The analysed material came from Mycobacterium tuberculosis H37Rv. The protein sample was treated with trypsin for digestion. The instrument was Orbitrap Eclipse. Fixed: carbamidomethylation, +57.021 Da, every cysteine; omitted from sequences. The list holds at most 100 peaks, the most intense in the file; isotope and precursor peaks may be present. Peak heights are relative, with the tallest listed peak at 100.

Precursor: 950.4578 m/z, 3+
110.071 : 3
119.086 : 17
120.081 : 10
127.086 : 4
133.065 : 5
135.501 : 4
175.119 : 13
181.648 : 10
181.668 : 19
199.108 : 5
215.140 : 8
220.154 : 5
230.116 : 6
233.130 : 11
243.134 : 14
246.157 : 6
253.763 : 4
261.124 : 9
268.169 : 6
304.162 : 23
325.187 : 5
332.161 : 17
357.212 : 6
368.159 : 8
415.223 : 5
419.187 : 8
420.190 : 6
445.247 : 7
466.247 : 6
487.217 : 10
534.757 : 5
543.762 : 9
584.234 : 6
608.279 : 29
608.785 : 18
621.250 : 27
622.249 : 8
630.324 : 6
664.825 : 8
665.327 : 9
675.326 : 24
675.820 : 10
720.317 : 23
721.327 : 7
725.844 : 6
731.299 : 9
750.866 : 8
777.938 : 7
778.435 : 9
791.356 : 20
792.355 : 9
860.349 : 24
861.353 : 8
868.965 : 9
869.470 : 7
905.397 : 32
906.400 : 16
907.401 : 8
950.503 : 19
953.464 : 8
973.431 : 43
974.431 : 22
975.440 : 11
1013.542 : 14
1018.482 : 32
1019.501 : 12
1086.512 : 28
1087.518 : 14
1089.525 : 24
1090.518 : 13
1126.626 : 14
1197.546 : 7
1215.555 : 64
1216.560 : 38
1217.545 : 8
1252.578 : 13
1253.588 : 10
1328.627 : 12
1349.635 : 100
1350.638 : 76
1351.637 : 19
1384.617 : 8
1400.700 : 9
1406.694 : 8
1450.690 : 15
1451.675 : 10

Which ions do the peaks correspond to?
  110.071 imm(H)
  120.081 imm(F)
  175.119 y1
  199.108 TP internal
  215.140 EL-CO internal
  233.130 PY-CO internal
  243.134 EL internal
  261.124 PY internal
  304.162 y2
  332.161 PYA internal
  368.159 b3
  419.187 y3
  445.247 PYAL internal
  487.217 b8²⁺
  534.757 b9-H2O²⁺
  543.762 b9²⁺
  584.234 b5
  608.279 b10²⁺
  608.785 b10²⁺ iso1
  621.250 y5
  622.249 y5 iso1
  630.324 PYALNA internal
  664.825 b11²⁺
  665.327 b11²⁺ iso1
  675.326 y12²⁺
  720.317 y6
  725.844 y13²⁺
  731.299 b6
  750.866 b13²⁺
  791.356 y7
  792.355 y7 iso1
  860.349 b7
  861.353 b7 iso1
  905.397 y8
  906.400 y8 iso1
  907.401 y8 iso2
  973.431 b8
  974.431 b8 iso1
  975.440 b8 iso2
  1018.482 y9
  1086.512 b9
  1087.518 b9 iso1
  1089.525 y10
  1197.546 b10-H2O
  1215.555 b10
  1216.560 b10 iso1
  1252.578 y11
  1253.588 y11 iso1
  1328.627 b11
  1349.635 y12
  1350.638 y12 iso1
  1351.637 y12 iso2
  1450.690 y13

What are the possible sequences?
TEHTDFELLELATPYALNAVSDDER
Probability correct: 99%

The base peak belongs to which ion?
The ion at m/z 1349.635 is y12, corresponding to the last 12 residues (PYALNAVSDDER), charge 1+.

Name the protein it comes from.
Anti-sigma-K factor RskA (rskA, P9WGX5), residues 2 to 26.

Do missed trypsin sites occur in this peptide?
None present.

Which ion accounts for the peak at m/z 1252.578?
m/z 1252.578 is labelled y11, which refers to the last 11 residues (YALNAVSDDER), charge 1+.